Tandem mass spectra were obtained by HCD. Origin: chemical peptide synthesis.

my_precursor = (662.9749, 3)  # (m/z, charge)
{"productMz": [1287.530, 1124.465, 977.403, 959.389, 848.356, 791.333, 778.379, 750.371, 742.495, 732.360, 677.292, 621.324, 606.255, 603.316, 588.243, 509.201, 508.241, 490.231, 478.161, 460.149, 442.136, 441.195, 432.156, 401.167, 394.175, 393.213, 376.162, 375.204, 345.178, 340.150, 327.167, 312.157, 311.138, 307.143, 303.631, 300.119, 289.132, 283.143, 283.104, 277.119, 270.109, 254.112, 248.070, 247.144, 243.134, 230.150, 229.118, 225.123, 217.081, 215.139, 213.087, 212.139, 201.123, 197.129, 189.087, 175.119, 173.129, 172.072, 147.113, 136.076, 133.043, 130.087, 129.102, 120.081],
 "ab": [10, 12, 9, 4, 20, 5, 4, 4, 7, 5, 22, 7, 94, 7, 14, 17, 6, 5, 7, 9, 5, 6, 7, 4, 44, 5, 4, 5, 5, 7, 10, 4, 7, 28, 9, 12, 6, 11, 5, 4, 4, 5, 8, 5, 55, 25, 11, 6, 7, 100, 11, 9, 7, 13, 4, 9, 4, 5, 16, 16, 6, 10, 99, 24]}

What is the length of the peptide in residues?
It contains 17 residues.

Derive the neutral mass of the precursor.
Neutral mass = 3 × (m/z − 1.00728) = 1985.903 Da.

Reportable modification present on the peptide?
Yes. Reportable: carbamidomethylation on C16.

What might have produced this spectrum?
1. IEIDTKYFEGNAPDSC(cam)K [high]

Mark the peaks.
a2	215.139
y1-H2O	129.102
y5	606.255
b2	243.134
y3	394.175
y2	307.143
internal TK	230.150
imm. F	120.081
y6	677.292
y8	848.356
y4	509.201
imm. Y	136.076
y1	147.113
y5-H2O	588.243
internal PDS	300.119
y10	1124.465
internal ID	229.118
internal PD	213.087
internal YF-CO	283.143
internal DTK-H2O	327.167
y11	1287.530
y1-NH3	130.087
internal TK-H2O	212.139
internal PDSC(cam)	460.149
y9	977.403
y5++	303.631
internal SC(cam)	248.070
internal YF	311.138
internal DT	217.081
internal ID-CO	201.123
imm. C(cam)	133.043
internal DTKY	508.241
b2-H2O	225.123
y2-H2O	289.132
internal TKY-H2O	375.204
internal TKY	393.213
internal DTK	345.178
y7	791.333
internal GN	172.072
y9-H2O	959.389
internal FE	277.119
internal DT-CO	189.087
y3-H2O	376.162

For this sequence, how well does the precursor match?
The m/z calculates to 662.9753, so the error is -0.6 ppm.

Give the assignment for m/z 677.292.
The peak at m/z 677.292 belongs to y6, i.e. the last 6 residues (APDSCK), charge 1+.

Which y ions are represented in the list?
y1, y2, y3, y4, y5, y6, y7, y8, y9, y10 and y11.

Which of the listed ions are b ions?
b2.